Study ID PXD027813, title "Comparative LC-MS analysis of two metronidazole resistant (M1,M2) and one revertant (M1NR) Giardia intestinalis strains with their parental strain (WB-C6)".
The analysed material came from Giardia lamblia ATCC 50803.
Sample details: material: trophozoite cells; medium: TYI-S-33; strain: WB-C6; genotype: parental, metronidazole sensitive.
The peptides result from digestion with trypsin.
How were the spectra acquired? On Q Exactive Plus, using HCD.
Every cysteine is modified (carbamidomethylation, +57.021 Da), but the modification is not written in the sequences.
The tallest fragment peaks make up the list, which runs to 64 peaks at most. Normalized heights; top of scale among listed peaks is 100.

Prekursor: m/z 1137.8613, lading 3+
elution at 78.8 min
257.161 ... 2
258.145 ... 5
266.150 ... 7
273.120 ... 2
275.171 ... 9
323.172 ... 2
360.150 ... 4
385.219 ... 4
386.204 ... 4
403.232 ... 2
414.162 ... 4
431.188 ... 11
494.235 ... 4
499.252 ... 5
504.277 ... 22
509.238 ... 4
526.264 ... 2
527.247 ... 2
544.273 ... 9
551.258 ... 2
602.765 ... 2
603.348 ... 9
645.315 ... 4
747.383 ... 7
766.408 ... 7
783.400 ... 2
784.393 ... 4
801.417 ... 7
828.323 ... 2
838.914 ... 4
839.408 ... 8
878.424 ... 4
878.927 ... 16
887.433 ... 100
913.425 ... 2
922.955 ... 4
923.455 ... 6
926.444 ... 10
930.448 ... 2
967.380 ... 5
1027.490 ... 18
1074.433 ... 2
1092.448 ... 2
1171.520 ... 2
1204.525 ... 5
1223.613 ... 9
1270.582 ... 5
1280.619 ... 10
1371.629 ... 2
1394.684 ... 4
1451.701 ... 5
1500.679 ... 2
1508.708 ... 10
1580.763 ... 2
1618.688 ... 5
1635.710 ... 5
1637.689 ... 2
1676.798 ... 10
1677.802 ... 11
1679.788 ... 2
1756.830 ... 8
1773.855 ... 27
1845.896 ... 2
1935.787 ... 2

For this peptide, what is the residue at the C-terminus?
K, that is, lysine.

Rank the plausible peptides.
ASSNAITGVENCISCAPPTGGSGPVTCYVTQQK (prob. 99%)

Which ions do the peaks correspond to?
ion	m/z
y2-H2O	257.16
y2-NH3	258.15
internal-APP	266.15
internal-SNA	273.12
y2	275.17
b4	360.15
y3-H2O	385.22
y3-NH3	386.20
y3	403.23
b5-NH3	414.16
b5	431.19
y4	504.28
b6-H2O	526.26
b6-NH3	527.25
b6	544.27
y5	603.35
b7	645.32
y6	766.41
b9-H2O	783.40
b9-NH3	784.39
b9	801.42
b10-NH3	913.43
y7	926.44
b10	930.45
y8	1027.49
b12	1204.53
y10	1223.61
y11	1280.62
b16-NH3	1618.69
b16	1635.71
y16	1679.79

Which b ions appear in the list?
b4, b5, b6, b7, b9, b10, b12 and b16.

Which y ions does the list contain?
y2, y3, y4, y5, y6, y7, y8, y10, y11 and y16.